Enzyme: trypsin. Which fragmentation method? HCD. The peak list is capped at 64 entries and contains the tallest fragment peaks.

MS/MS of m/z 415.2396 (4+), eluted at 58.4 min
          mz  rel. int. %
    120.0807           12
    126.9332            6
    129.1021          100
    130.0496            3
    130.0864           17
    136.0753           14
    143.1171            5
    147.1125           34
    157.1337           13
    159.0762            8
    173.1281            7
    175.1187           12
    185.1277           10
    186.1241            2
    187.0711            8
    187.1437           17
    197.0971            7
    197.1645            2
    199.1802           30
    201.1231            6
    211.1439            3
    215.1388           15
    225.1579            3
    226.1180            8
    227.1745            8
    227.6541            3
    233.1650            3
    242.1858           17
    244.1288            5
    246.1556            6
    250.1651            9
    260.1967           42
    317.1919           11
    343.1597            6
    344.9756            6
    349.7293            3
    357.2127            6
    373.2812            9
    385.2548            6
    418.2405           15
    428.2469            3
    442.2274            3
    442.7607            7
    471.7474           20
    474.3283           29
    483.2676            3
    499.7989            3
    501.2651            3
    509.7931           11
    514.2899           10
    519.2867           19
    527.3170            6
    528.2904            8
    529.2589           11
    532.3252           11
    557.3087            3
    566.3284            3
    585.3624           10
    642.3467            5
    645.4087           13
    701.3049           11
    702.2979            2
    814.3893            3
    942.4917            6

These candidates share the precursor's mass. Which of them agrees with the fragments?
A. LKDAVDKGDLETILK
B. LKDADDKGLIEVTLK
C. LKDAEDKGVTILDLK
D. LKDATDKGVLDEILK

Option A.

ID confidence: near certain
Identified fragments: 129.1021: y1-H2O; 260.1967: y2; 147.1125: y1; 474.3283: y4; 471.7474: b9 2+; 519.2867: b10-H2O 2+; 242.1858: b2; 130.0864: y1-NH3; 187.1437: y3 2+; 585.3624: y5-H2O; 373.2812: y3; 528.2904: b10 2+; 527.3170: b5; 357.2127: b3; 942.4917: b9; 642.3467: b6; 349.7293: y6-H2O 2+; 499.7989: y9-H2O 2+; 428.2469: b4; 557.3087: y10-H2O 2+; 225.1579: b2-NH3